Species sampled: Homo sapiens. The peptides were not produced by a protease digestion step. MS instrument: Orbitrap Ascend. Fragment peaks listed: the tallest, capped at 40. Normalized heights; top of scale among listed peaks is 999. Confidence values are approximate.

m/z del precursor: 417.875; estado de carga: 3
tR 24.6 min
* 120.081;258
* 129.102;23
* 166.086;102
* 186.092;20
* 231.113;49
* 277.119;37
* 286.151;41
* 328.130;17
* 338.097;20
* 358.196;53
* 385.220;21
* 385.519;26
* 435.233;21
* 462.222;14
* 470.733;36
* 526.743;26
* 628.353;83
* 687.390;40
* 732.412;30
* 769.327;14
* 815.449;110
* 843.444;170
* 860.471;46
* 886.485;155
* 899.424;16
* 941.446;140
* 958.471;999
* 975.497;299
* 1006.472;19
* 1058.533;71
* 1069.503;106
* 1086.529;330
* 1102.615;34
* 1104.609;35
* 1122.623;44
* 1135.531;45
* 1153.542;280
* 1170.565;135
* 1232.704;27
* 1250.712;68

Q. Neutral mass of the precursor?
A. The value is 1250.603 Da, the product of (m/z − 1.00728) and 3.

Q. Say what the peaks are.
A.
166.086 → y1 +F
286.151 → b2 +RE
385.220 → b3 +V
628.353 → b5 +SR
358.196 → b6^2+ +S
843.444 → b7 +Q
958.471 → b8 +D
1086.529 → b9 +Q
277.119 → y2-17
941.446 → b8-17
470.733 → b8-18^2+
1069.503 → b9-17
815.449 → a7
1058.533 → a9
120.081 → imm(F)

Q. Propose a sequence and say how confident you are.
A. REVSRSQDQF
P(correct): 99%